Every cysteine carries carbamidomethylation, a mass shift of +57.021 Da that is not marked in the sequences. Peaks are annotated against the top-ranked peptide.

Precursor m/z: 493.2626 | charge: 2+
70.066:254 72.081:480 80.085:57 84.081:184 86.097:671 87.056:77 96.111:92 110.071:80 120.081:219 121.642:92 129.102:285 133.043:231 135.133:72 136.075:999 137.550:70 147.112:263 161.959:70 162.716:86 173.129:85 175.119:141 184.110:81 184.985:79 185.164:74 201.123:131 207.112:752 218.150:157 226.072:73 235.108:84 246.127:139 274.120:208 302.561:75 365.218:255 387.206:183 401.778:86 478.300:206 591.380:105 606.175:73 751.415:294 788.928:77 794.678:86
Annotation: 147.112 y1 +K, 218.150 y2 +A, 365.218 y3 +F, 478.300 y4 +L, 591.380 y5 +L, 751.415 y6 +C, 235.108 b2 +AY, 129.102 y1-H2O, 201.123 y2-NH3, 207.112 a2, 246.127 int CL-CO, 274.120 int CL, 387.206 int CLL, 84.081 imm. K-NH3, 86.097 imm. L/I, 120.081 imm. F, 133.043 imm. C(cam), 136.075 imm. Y
Call: AYCLLFAK
P(correct): 99%
Elemental formula: C47H72N10O11S | Calculated mass: 984.5103 Da | Precursor error: +0.4 ppm | Bond coverage: 6 of 7 | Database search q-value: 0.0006 | Protein match: Peroxisomal hydratase-dehydrogenase-epimerase (ASPBRDRAFT_36029, A0A1L9UYQ0) | Organism: Aspergillus brasiliensis | Order not fixed by the main ion series: A1-Y2

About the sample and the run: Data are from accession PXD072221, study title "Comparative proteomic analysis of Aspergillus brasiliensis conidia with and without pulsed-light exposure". This one is from Aspergillus brasiliensis CBS 101740. Shotgun proteomics compared Aspergillus brasiliensis conidia exposed to a high-fluence pulsed-light treatment (xenon lamp) with untreated conidia, to assess molecular alterations such as oxidative damage. Four biological replicates per condition, label-free. Experimental condition: strain: CBS 101740; material: conidia; treatment: untreated control; dose: 0 J/cm2. Proteolysis was carried out with trypsin. MS/MS acquired on Q Exactive HF.